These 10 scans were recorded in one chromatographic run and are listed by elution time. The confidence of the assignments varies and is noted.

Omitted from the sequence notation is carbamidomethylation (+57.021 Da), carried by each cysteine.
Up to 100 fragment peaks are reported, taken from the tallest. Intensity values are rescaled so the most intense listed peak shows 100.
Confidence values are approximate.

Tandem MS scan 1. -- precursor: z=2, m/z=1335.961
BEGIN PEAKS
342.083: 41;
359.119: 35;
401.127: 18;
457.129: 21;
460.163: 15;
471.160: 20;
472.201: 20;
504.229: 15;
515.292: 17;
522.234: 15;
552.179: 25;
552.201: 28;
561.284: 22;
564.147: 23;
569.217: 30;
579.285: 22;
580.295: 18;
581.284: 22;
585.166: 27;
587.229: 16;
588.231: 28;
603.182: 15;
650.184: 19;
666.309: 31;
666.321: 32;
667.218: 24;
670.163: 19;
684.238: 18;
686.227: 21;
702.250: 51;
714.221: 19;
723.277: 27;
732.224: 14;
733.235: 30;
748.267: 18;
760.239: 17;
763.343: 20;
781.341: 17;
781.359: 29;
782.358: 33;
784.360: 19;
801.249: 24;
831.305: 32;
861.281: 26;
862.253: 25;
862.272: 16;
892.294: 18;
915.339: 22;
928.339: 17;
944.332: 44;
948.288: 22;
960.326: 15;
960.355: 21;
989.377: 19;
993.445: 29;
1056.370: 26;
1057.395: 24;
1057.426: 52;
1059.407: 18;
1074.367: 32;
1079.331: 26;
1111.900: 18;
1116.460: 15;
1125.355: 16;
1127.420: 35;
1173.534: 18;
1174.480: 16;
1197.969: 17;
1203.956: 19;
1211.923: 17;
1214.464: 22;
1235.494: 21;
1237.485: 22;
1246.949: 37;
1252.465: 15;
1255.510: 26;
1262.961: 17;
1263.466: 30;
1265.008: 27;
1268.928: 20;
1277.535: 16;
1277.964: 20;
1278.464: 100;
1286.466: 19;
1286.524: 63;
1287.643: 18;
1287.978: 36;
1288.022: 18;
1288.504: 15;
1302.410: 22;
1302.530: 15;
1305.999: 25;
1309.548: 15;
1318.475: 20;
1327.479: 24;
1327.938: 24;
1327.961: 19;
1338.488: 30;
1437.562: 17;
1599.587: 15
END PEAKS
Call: EVDQDDEENS(ph)EEDEM(ox)DSGTM(ox)VR
Chance of being right: 0.90
Stretches of unproven order: E1-Q4, S10-D13, E14-M15, G18-R22
Ion assignments:
1057.426 y9
702.250 b6
666.321 y6
831.305 b7
1074.367 b9
569.217 b5-H2O
781.359 y7
1056.370 b9-H2O
561.284 y5-H2O
579.285 y5
960.355 b8
763.343 y7-H2O
472.201 b4
684.238 b6-H2O
515.292 y5-CH4SO
587.229 b5

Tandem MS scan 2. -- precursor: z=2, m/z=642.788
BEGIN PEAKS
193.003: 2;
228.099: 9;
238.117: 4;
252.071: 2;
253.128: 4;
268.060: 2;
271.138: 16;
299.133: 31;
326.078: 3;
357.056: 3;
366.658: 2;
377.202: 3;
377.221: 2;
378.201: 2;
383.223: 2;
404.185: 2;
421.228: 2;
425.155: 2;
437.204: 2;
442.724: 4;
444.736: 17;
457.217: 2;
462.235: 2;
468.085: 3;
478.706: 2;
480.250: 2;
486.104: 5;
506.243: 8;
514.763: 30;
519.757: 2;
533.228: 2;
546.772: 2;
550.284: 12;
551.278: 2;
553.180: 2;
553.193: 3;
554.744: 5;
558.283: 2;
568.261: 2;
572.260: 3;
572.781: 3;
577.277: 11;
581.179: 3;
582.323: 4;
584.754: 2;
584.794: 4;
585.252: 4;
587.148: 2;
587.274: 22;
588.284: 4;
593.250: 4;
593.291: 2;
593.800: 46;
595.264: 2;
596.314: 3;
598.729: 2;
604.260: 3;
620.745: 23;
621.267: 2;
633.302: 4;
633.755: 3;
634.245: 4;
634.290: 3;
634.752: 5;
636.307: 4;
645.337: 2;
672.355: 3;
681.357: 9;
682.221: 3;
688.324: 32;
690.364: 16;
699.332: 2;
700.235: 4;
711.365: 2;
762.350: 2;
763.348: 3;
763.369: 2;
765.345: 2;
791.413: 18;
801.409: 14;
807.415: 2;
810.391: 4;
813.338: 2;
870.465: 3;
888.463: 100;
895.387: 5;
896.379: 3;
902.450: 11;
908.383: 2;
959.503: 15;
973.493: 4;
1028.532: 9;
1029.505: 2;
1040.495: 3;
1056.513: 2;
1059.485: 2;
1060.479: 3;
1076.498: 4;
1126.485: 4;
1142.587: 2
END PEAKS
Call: SAS(ph)APTLAETEK
Chance of being right: 0.98
Stretches of unproven order: S1-A2, T10-K12
Ion assignments:
888.463 y8
593.800 precursor-H3PO4^2
299.133 b4-H3PO4
514.763 y10-H3PO4^2
791.413 y7
444.736 y8^2
690.364 y6
959.503 y9
550.284 y11-H3PO4^2
577.277 y5
1028.532 y10-H3PO4
228.099 b3-H3PO4
681.357 b8-H3PO4
506.243 y4
554.744 y10-H2O^2
1126.485 y10
810.391 b9-H3PO4
326.078 b3
377.202 y3
672.355 y6-H2O
870.465 y8-H2O
1040.495 b11-H3PO4
908.383 b9
480.250 y9^2

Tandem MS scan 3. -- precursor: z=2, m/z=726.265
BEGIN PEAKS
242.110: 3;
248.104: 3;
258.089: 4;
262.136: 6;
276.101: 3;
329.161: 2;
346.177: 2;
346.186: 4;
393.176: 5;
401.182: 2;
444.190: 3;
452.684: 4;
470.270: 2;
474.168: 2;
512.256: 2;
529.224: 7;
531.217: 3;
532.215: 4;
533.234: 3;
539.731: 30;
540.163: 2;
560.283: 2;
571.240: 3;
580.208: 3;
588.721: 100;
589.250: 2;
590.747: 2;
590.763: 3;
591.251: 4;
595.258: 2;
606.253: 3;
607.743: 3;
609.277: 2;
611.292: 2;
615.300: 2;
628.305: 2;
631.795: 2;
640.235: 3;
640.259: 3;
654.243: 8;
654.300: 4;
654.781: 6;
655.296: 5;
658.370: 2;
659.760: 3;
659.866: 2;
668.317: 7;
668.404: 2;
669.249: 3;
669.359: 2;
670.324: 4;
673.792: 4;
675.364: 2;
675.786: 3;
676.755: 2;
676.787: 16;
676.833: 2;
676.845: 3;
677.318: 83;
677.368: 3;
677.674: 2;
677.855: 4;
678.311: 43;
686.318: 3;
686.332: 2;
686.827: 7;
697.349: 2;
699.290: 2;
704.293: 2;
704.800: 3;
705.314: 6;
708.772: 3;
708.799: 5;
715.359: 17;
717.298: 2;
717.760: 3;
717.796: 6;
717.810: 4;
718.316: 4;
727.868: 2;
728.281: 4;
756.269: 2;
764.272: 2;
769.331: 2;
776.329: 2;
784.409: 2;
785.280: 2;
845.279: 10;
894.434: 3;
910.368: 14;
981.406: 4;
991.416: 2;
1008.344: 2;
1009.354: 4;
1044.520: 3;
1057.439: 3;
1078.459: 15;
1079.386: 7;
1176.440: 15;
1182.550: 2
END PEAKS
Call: GSMPAYS(ph)GNNMDK
Chance of being right: 0.99
Stretches of unproven order: G1-S2, S7-N10, D12-K13
Ion assignments:
588.721 y10^2
539.731 y10-H3PO4^2
1176.440 y10
1078.459 y10-H3PO4
910.368 y8-H3PO4
845.279 y7
654.243 y11^2
1079.386 y9
262.136 y2
393.176 y3
981.406 y9-H3PO4
258.089 b3-H2O
580.208 y10-NH3^2
248.104 a3
276.101 b3
717.760 precursor-NH3^2
444.190 b5
1008.344 y8
589.250 b6-H2O

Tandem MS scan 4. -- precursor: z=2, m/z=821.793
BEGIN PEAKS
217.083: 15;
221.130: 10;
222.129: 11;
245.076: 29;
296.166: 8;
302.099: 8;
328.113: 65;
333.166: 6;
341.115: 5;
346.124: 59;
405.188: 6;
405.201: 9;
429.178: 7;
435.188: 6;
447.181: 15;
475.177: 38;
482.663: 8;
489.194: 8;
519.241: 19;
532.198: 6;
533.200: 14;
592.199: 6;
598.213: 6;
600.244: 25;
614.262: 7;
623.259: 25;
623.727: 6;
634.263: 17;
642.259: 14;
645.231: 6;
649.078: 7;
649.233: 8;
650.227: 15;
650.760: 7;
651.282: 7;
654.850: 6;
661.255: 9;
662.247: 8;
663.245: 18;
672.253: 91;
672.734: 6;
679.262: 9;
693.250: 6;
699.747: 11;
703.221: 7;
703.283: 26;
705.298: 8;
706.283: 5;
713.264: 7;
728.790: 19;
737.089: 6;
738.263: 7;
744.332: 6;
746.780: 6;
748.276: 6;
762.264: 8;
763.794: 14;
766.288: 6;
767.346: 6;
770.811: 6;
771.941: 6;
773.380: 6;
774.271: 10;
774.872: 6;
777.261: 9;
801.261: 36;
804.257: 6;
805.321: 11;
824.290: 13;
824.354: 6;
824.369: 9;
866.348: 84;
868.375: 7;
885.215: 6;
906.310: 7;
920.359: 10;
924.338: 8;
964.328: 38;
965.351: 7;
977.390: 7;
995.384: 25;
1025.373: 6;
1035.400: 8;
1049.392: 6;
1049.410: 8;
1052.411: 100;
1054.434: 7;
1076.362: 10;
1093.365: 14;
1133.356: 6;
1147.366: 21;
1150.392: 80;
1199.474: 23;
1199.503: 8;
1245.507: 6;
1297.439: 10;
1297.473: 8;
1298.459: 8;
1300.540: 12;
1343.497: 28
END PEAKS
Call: DETFGEYS(ph)DNEEK
Chance of being right: 0.99
Stretches of unproven order: D1-E2, E11-K13
Ion assignments:
1052.411 y9-H3PO4
866.348 y7-H3PO4
1150.392 y9
328.113 b3-H2O
346.124 b3
475.177 b4-H2O
964.328 y7
801.261 y6
245.076 b2
703.283 y6-H3PO4
995.384 y8-H3PO4
600.244 y10-H3PO4^2
1199.474 y10-H3PO4
519.241 y4
634.263 y5
217.083 a2
1093.365 y8
1300.540 y11-H3PO4
699.747 y11^2
1076.362 y8-NH3
661.255 b6-H2O
679.262 b6
405.201 y3
1297.473 y10
649.233 y10^2
482.663 y7^2
650.760 y11-H3PO4^2
1133.356 y9-NH3
532.198 b5-H2O
435.188 ETFG internal

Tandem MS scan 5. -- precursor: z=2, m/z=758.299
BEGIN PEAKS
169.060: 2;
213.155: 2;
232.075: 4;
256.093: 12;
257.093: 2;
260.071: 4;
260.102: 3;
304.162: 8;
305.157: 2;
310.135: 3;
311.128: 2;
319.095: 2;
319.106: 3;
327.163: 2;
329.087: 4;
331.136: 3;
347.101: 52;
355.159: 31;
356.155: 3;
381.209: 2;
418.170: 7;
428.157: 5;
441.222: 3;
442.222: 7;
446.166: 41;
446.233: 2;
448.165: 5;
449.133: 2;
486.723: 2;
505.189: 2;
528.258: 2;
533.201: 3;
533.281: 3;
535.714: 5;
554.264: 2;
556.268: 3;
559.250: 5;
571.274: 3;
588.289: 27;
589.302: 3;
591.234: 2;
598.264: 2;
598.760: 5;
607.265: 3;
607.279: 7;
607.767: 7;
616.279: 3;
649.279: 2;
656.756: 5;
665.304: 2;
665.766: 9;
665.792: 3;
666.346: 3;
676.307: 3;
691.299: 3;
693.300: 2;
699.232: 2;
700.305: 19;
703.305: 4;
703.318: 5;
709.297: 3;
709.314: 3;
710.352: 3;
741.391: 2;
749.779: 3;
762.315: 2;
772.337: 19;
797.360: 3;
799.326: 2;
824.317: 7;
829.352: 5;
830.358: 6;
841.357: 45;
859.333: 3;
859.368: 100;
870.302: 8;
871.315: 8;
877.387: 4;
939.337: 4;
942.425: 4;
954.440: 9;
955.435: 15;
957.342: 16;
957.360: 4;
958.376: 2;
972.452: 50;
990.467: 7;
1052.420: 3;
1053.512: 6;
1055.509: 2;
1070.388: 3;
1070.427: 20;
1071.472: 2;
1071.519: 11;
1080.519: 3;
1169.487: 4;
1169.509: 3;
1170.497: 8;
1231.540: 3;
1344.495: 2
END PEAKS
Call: DACVISS(ph)DFHER
Chance of being right: 0.99
Stretches of unproven order: D1-C3, E11-R12
Ion assignments:
859.368 y7-H3PO4
347.101 b3
972.452 y8-H3PO4
446.166 b4
588.289 y4
1070.427 y8
772.337 y6-H3PO4
957.342 y7
1071.519 y9-H3PO4
304.162 y2
870.302 y6
428.157 b4-H2O
559.250 b5
535.714 y8^2
656.756 y10-NH3^2
703.318 y5
939.337 y7-H2O
329.087 b3-H2O
232.075 AC internal
1169.509 y9
616.279 y10-H3PO4^2
1052.420 y8-H2O
441.222 y3
319.106 a3
709.314 precursor-H3PO4^2
1231.540 y10-H3PO4
749.779 precursor-NH3^2
486.723 y8-H3PO4^2
169.060 b2-H2O

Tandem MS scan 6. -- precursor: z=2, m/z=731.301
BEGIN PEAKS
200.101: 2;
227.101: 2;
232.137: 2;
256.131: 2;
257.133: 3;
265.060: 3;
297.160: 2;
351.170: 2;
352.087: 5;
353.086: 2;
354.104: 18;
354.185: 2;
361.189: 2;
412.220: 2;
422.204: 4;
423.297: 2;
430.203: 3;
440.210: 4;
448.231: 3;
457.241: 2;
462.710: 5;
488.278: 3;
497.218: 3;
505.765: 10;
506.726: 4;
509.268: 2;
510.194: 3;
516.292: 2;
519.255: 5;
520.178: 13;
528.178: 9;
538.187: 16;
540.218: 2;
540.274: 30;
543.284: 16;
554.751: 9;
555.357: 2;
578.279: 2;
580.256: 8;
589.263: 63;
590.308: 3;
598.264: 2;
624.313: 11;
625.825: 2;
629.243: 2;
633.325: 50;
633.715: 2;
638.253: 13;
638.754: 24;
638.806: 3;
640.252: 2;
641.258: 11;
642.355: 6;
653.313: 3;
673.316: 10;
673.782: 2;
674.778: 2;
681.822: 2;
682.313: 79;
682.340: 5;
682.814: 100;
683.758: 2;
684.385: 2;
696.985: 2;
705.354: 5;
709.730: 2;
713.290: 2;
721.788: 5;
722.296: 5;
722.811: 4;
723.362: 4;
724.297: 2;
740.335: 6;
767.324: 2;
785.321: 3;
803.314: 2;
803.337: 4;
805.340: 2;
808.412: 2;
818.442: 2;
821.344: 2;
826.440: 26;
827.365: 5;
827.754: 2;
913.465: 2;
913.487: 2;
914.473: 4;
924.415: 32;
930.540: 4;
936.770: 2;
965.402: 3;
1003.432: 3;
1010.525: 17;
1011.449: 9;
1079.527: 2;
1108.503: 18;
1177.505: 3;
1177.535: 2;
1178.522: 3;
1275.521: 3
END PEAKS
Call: SVS(ph)PSPSVLS(ph)EGR
Chance of being right: 0.99
Stretches of unproven order: S1-V2, G12-R13
Ion assignments:
682.814 precursor-H3PO4^2+i
682.313 precursor-H3PO4^2
589.263 y11-H3PO4^2
924.415 y8
826.440 y8-H3PO4
1108.503 y10
354.104 b3
1010.525 y10-H3PO4
543.284 y5-H3PO4
538.187 b5
638.253 y11^2
520.178 b5-H2O
641.258 y5
505.765 y10-H3PO4^2
1011.449 y9
554.751 y10^2
528.178 y4
740.335 y6
642.355 y6-H3PO4
722.296 precursor-H2O^2
827.365 y7
462.710 y8^2
352.087 S(ph)PS internal
803.337 b8-H2O
440.210 b5-H3PO4
723.362 b8-H3PO4
638.806 y12-H3PO4^2
1003.432 b10-H3PO4
1275.521 y11
510.194 a5
497.218 y9-H2O^2
430.203 y4-H3PO4
232.137 y2
1177.535 y11-H3PO4
629.243 y11-H2O^2
256.131 b3-H3PO4
821.344 b8
913.465 y9-H3PO4
457.241 y9-H3PO4^2
361.189 y3

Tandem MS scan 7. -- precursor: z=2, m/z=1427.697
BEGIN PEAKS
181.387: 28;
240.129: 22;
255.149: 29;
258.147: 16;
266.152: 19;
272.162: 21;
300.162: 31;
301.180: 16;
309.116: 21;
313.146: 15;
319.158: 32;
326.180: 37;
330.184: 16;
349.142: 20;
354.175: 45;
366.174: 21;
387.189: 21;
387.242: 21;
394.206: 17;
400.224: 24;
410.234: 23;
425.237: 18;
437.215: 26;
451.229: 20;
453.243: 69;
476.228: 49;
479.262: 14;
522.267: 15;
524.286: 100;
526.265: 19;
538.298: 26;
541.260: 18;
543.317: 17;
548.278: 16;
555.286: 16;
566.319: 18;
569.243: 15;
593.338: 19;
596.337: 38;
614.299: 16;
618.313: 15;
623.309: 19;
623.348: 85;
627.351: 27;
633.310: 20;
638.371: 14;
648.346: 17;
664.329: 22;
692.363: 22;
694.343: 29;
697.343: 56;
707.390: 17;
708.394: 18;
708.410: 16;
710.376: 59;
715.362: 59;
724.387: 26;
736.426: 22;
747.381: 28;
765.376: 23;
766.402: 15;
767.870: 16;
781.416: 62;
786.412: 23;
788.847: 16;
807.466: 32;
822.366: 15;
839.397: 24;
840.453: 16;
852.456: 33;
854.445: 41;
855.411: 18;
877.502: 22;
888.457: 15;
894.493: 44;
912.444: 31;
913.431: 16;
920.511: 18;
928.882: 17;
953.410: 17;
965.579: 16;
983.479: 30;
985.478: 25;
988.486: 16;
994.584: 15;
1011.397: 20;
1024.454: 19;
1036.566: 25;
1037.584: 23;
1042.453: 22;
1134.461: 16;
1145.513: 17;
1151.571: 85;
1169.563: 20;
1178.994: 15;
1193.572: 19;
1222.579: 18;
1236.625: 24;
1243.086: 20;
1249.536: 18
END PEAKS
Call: LASVPAGGAVAVSAAPGSAAPAAGS(ph)APAAAEEK
Chance of being right: 0.90
Stretches of unproven order: L1-S3, V4-G7, G8-A9, V10-A11, V12-A20, P21-G24, A30-K33
Ion assignments:
1151.571 y13-H3PO4
453.243 PAGGAV internal
715.362 y7
697.343 y7-H2O
476.228 y4
354.175 PAGGA internal
894.493 b11
596.337 b7
912.444 y10-H3PO4
983.479 y11-H3PO4
724.387 b9
786.412 y8
272.162 b3
387.189 y3-H2O
855.411 y9-H3PO4
1249.536 y13
953.410 y9
258.147 y2-H2O
767.870 y18-H3PO4^2
1134.461 y12-H2O
618.313 y6

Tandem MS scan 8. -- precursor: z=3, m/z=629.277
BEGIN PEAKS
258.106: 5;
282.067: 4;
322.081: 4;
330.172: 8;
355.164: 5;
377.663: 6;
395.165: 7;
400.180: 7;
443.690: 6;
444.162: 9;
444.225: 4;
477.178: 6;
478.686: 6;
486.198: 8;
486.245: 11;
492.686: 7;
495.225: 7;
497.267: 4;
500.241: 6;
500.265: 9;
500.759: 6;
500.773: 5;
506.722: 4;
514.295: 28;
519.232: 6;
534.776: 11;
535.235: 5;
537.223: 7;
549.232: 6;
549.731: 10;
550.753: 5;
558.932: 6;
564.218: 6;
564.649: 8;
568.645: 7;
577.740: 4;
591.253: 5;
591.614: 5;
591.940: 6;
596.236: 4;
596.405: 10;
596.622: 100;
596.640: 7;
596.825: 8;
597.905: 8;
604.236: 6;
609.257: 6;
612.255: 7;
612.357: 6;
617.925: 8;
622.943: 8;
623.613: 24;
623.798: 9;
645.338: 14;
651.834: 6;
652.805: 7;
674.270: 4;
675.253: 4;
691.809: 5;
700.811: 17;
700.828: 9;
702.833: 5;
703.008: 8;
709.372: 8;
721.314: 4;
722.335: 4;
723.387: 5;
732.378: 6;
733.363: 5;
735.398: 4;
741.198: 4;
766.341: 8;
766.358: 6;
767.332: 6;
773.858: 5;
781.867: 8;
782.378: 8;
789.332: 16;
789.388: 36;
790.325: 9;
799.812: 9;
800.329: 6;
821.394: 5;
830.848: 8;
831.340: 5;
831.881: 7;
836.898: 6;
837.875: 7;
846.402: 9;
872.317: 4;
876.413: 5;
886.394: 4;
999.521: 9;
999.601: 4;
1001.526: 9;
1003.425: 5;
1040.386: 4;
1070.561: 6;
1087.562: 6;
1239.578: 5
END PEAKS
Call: NEQASVEELPEGGAT(ph)FK
Chance of being right: 0.80
Next best: NEQAS(ph)VEELPEGGATFK, 0.05
Ion assignments under the best match:
596.622 precursor-H3PO4^3
623.613 precursor-NH3^3
789.332 y7
612.255 b6-NH3
395.165 y7^2
443.690 y8^2
500.241 y9^2
886.394 y16^2
722.335 y13^2

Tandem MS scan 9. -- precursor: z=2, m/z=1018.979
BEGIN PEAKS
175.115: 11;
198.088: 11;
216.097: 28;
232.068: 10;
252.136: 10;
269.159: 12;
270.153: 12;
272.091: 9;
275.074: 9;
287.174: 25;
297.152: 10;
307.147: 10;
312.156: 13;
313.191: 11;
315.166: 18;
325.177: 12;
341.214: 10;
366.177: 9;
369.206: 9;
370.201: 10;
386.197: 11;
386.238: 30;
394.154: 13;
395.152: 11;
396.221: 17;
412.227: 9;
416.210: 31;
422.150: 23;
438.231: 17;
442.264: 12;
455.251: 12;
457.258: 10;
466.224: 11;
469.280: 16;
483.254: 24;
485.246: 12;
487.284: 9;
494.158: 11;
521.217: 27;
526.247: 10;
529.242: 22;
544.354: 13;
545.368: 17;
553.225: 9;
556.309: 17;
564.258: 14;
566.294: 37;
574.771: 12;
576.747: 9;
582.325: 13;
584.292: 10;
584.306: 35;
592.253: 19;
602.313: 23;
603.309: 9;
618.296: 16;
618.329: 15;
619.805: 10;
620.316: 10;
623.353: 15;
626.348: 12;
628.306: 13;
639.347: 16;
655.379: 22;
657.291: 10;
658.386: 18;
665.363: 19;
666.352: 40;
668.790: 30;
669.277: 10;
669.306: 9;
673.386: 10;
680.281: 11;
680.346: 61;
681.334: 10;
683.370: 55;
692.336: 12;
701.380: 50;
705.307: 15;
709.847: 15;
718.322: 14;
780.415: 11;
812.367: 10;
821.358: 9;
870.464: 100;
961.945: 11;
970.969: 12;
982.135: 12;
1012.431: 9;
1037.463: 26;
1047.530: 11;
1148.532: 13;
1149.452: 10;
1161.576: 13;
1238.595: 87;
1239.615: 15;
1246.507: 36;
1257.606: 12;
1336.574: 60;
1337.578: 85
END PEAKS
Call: GTGVVTSVPSDS(ph)PDDIAALR
Chance of being right: 0.90
Stretches of unproven order: G1-G3, T6-S7, P9-S10, P13-D14, D15-R20
Ion assignments:
870.464 y8
1238.595 y12-H3PO4
1337.578 y12+i
1336.574 y12
683.370 b8-H2O
701.380 b8
584.306 b7-H2O
668.790 y12^2
216.097 b3
1037.463 y9
602.313 b7
658.386 y6
315.166 b4
396.221 b5-H2O
718.322 y13^2
780.415 b9-H2O
198.088 b3-H2O
673.386 a8
297.152 b4-H2O
619.805 y12-H3PO4^2
812.367 y15^2
576.747 y10^2

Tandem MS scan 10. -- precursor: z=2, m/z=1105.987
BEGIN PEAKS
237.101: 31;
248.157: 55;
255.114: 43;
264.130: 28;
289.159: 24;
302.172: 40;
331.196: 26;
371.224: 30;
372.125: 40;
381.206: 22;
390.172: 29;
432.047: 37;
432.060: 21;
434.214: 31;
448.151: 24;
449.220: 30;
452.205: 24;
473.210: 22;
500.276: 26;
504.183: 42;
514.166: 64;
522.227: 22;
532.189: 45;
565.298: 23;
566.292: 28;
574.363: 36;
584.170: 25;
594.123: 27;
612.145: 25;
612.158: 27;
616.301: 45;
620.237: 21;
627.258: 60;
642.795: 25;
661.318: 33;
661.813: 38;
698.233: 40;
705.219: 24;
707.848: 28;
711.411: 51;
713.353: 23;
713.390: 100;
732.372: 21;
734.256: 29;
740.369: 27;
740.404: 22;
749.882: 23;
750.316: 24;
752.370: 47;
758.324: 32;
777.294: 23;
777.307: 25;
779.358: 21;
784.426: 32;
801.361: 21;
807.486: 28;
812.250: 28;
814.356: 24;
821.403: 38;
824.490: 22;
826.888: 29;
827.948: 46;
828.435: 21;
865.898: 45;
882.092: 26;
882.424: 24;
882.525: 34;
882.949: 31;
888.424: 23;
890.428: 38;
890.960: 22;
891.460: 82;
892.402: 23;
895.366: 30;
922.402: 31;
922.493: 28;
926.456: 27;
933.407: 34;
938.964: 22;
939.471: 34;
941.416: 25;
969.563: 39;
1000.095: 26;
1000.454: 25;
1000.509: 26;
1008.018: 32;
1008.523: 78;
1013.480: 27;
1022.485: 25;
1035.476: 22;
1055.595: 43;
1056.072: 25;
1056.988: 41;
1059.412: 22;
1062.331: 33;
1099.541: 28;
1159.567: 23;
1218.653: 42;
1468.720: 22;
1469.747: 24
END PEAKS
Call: S(ph)PS(ph)PTLSYYSSGLHNIVTK
Chance of being right: 0.70
Next best: S(ph)PSPTLS(ph)YYSSGLHNIVTK, 0.15; S(ph)PSPT(ph)LSYYSSGLHNIVTK, 0.10
Ion assignments under the best match:
248.157 y2
711.411 y6
532.189 b5-H3PO4
1055.595 y10
1218.653 y11
1056.988 precursor-H3PO4^2
574.363 y5
933.407 b17-H3PO4^2
895.366 b8-H3PO4
807.486 y7-NH3
812.250 b7-H2O
1013.480 y18-H2O^2
612.145 b5-H2O
1022.485 y18^2
824.490 y7
1468.720 y13
432.060 b3

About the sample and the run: The biological source of the sample is Homo sapiens. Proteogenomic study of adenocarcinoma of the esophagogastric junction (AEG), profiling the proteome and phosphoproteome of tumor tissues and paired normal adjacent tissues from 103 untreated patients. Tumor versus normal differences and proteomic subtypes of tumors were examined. Digestion enzyme: trypsin. Spectra were acquired on autoflex.